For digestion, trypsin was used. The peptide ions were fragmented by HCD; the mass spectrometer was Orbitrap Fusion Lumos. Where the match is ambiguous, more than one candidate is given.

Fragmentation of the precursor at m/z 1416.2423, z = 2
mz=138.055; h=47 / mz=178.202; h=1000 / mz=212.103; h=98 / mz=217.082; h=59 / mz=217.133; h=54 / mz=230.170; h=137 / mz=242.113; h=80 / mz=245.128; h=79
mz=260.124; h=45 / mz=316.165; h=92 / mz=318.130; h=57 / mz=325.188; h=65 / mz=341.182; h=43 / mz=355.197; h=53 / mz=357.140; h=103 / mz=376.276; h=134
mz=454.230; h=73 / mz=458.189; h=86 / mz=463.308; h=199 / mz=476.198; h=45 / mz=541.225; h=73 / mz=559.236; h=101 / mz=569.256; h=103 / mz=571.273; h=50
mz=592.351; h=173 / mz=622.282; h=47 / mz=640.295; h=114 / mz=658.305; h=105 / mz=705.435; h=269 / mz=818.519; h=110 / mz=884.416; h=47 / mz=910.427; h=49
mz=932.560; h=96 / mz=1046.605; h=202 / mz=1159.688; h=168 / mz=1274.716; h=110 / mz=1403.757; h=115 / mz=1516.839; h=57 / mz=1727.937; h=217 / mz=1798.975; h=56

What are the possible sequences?
1. VTTDTGTIPFAPNLEDINNILESK(+229.16) (prob. 99%)

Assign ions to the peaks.
PN internal at 212.103, TD internal at 217.082, PF-CO internal at 217.133, intact tag at 230.170, TGT-H2O internal at 242.113, PF internal at 245.128, TGT internal at 260.124, PFA internal at 316.165, TTD internal at 318.130, PNL internal at 325.188, y1+ at 376.276, PNLE internal at 454.230, y2+ at 463.308, PNLED internal at 569.256, y3+ at 592.351, b7-H2O+ at 658.305, y4+ at 705.435, y5+ at 818.519, y6+ at 932.560, y7+ at 1046.605, y8+ at 1159.688, y9+ at 1274.716, y10+ at 1403.757, y11+ at 1516.839, y13+ at 1727.937, y14+ at 1798.975

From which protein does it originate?
Cordon-bleu protein-like 1 (Cobll1, Q3UMF0), residues 911 to 934.